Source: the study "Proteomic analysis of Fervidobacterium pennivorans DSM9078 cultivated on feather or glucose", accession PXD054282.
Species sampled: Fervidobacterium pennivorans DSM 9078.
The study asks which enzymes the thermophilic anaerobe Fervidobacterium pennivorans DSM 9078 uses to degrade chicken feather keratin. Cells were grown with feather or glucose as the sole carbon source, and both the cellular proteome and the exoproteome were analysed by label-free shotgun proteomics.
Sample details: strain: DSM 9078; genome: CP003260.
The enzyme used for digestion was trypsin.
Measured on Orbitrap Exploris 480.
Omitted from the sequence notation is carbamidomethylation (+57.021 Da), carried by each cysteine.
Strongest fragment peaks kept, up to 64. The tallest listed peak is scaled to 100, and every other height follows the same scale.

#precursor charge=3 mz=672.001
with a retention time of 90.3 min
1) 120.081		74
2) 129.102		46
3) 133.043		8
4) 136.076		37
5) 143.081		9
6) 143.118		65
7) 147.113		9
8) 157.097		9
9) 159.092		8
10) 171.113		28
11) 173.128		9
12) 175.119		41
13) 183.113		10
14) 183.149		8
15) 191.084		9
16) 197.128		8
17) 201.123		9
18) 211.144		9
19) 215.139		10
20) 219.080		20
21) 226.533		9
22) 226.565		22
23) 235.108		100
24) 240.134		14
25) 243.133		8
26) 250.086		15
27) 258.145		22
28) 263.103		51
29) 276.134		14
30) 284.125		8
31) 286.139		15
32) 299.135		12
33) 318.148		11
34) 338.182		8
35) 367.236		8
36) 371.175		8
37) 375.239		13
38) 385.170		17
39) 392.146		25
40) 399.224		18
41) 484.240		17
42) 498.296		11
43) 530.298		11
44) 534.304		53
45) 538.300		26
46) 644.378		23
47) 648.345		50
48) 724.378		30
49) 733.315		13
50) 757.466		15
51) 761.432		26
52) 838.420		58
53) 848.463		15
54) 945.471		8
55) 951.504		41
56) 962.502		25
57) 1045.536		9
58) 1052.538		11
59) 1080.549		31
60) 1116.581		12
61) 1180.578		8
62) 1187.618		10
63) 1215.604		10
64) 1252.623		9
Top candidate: GISMVFQAAM(+15.99)NSLNPVYR
ID confidence: firm
Alternative assignments: none found
Molecular formula: C88H140N24O26S2
Calculated mass: 2012.9812 Da
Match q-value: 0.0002
Protein's organism: Fervidobacterium pennivorans
Precursor neutral mass: 2012.981 Da
Residues the ladder does not order: G1-I2, M4-A8, A9-M10, P15-V16
Ion assignments:
120.08: immonium F
136.08: immonium Y
143.12: a2
171.11: b2
175.12: y1
240.13: b3-H2O
258.15: b3
318.15: internal SMV
338.18: y2
371.18: b4-H2O
534.30: y4
648.35: y5
761.43: y6
848.46: y7
945.47: y8-NH3
962.50: y8
1045.54: y9-CH4SO
1116.58: y10-CH4SO
1180.58: y10
1187.62: y11-CH4SO
Likely co-fragmented peptide: DFELNWYTVR/2 at m/z 671.82, with b2 263.10, b3 392.15, y4 538.30, y5 724.38, y6 838.42, y7 951.50, y8 1080.55